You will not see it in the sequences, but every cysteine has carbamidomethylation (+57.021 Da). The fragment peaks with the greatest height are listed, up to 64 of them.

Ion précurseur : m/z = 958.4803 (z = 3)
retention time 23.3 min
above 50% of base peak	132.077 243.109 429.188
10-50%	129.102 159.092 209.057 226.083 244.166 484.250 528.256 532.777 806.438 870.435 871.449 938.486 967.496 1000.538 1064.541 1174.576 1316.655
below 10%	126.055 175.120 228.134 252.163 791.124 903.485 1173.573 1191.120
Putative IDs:
1) NQWVNLNEPEEEKKAPPPPPTSM(+15.99)PK (0.90)
Modified residues: oxidation on M23 | Chemical formula: C127H197N33O41S | Calculated mass: 2872.4065 Da | Mass error: +4.4 ppm | Explained intensity: 70% | Backbone bonds with an ion: 8 of 24 | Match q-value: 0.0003 | Source protein: Protein transport protein Sec16A (SEC16A, O15027) | Residues: 2138-2162 | Species: Homo sapiens | Measured neutral mass: 2872.419 Da | Residues the ladder does not order: N1-Q2, N5-E8, P9-A15, P18-M23, P24-K25
Assignments:
- y2, 244.166
- y8, 870.435
- y9, 967.496
- y9²⁺, 484.250
- y10, 1064.541
- y10²⁺, 532.777
- y17²⁺, 938.486
- y21²⁺, 1173.573
- b2, 243.109
- b3, 429.188
- b4, 528.256
- y1-H2O, 129.102
- y8-CH4SO, 806.438
- b2-NH3, 226.083
- int(NL), 228.134
- imm W, 159.092

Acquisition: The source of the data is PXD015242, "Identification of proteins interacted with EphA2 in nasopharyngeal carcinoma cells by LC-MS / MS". The biological material was derived from Homo sapiens. Conditions of this sample: strain: 5-8F nasopharyngeal carcinoma cell line; material: cell lysate; health: nasopharyngeal carcinoma; extract: anti-EphA2 co-immunoprecipitate, SDS-PAGE in-gel tryptic digest. Peptides were generated by digestion with trypsin. Which instrument and fragmentation? Q Exactive and HCD.